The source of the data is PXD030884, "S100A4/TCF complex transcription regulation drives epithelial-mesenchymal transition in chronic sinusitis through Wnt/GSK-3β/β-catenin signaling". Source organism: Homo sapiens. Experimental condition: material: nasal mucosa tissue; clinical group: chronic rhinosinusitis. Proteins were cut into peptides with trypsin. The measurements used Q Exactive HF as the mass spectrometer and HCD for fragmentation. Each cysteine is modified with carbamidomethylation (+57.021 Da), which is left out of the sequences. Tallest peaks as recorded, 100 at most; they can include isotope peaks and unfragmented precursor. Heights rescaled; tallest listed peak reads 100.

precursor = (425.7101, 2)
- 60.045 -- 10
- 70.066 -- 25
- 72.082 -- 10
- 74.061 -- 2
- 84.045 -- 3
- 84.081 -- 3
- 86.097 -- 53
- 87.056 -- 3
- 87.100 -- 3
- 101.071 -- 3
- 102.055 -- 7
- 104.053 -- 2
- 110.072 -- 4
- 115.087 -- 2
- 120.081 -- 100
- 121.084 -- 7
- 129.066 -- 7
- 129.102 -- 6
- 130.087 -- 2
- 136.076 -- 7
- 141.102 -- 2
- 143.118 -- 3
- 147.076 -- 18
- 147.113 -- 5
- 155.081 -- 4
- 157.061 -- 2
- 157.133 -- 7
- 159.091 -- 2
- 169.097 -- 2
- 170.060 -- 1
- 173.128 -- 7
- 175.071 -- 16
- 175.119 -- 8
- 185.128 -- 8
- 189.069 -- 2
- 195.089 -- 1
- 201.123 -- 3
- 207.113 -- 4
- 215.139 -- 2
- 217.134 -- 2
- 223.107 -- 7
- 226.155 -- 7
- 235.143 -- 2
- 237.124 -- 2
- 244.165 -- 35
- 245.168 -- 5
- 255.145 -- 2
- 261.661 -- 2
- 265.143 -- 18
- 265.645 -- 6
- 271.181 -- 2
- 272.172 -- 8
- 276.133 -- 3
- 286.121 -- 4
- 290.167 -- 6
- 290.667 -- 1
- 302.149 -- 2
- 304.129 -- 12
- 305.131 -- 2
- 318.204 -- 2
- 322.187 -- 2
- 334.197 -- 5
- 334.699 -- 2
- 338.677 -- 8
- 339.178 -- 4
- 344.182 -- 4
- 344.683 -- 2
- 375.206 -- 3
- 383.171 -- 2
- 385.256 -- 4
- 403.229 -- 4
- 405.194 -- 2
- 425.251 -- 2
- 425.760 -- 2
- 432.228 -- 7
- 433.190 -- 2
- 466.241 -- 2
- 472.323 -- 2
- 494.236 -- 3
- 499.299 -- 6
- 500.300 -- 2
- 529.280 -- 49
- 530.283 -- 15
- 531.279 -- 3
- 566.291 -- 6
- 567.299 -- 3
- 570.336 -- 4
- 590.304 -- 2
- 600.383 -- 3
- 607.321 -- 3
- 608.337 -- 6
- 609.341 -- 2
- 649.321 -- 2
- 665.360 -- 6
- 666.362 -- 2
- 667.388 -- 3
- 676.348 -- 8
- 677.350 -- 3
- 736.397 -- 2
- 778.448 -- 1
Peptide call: SSFPGMPK (confidence 99%)
Modified residues: none
Chemical formula: C38H59N9O11S
Monoisotopic mass: 849.4055 Da
Precursor mass error: +0.2 ppm
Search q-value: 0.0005
Protein's organism: Homo sapiens
Measured neutral mass: 849.406 Da
Peptide ends: one end was not made by the enzyme
Peaks accounted for: a1+ = 60.045, Imm-P = 70.066, Imm-K-NH3 = 84.081, Imm-M = 104.053, Imm-F = 120.081, Imm-F iso1 = 121.084, y1-H2O+ = 129.102, y1-NH3+ = 130.087, a2+ = 147.076, y1+ = 147.113, int PG = 155.081, b2-H2O+ = 157.061, b2+ = 175.071, int GM = 189.069, y2-H2O+ = 226.155, y2+ = 244.165, y2+ iso1 = 245.168, y5++ = 265.143, y5++ iso1 = 265.645, int PGM = 286.121, int FPG = 302.149, b3-H2O+ = 304.129, b3-H2O+ iso1 = 305.131, y6++ = 338.677, y6++ iso1 = 339.178, y3+ = 375.206, int PGMP = 383.171, y4+ = 432.228, int FPGM = 433.190, y5+ = 529.280, y5+ iso1 = 530.283, y6+ = 676.348, y6+ iso1 = 677.350